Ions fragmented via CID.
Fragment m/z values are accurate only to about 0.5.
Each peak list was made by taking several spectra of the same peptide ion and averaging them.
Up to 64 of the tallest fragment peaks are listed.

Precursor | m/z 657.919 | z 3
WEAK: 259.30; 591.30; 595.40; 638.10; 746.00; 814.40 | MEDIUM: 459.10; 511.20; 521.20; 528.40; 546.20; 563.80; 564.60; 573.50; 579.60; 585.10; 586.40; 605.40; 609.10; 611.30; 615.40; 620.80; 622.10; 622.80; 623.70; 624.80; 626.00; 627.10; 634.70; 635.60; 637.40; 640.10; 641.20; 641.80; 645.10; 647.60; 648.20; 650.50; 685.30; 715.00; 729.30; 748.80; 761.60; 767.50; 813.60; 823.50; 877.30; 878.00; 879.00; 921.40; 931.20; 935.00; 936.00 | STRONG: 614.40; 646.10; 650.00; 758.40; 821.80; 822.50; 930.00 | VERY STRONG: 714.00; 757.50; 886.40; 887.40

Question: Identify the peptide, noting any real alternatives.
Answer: LSEESGAATSSC(cam)C(cam)C(cam)HC(cam)R (confidence 0.99)

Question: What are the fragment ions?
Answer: 459.10: b4, 546.20: b5, 563.80: y8++, 614.40: y9++, 650.00: y10++, 685.30: y11++, 714.00: y12++, 757.50: y13++, 821.80: y14++, 886.40: y15++, 930.00: y16++

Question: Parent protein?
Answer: Selenoprotein P (Selenop, P25236), residues 294 to 310.

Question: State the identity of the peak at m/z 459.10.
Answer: m/z: 459.10 | Ion: b4 | Description: the first 4 residues (LSEE), charge 1+

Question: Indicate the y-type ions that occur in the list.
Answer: y8, y9, y10, y11, y12, y13, y14, y15 and y16.

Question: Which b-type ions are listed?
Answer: b4 and b5.